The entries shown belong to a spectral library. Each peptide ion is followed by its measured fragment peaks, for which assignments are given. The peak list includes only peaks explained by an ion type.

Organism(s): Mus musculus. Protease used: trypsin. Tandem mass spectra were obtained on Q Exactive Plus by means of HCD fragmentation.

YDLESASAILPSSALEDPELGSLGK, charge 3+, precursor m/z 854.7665
204.1335:13.0 y2
279.0966:14.4 b2
343.1598:11.3 internal PSSA
456.2446:10.3 internal PSSAL
461.2717:22.2 y5
574.3534:20.4 y6
750.3808:16.6 y15^2
800.4506:100.0 y8
819.3538:11.4 b8-18
837.3618:15.1 b8
915.4790:36.7 y9
932.4401:9.7 b9-18
950.4433:20.5 b9
1044.5178:39.5 y10
1157.6035:24.4 y11
1228.6371:11.3 y12
1499.7621:20.2 y15
Est. probability: 99%

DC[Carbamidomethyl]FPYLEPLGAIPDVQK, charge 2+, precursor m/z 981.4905
136.0756:9.2 immonium Y
213.0870:8.3 internal PD
233.1279:18.3 internal PY-28
261.1225:26.5 internal PY
275.1715:7.2 y2
276.0643:30.4 b2
312.1550:6.9 internal PDV
339.2019:13.0 internal PLGA
374.2414:9.5 y3
423.1329:7.8 b3
440.2149:9.2 internal PDVQ
452.2858:11.0 internal PLGAI
503.2494:26.7 internal PYLE
586.3194:100.0 y5
699.4031:6.7 y6
827.4634:13.1 y8
1037.5990:77.2 y10
1148.6405:7.9 y11-18
1166.6440:18.4 y11
1279.7261:12.3 y12
1539.8346:17.3 y14
Est. probability: 99%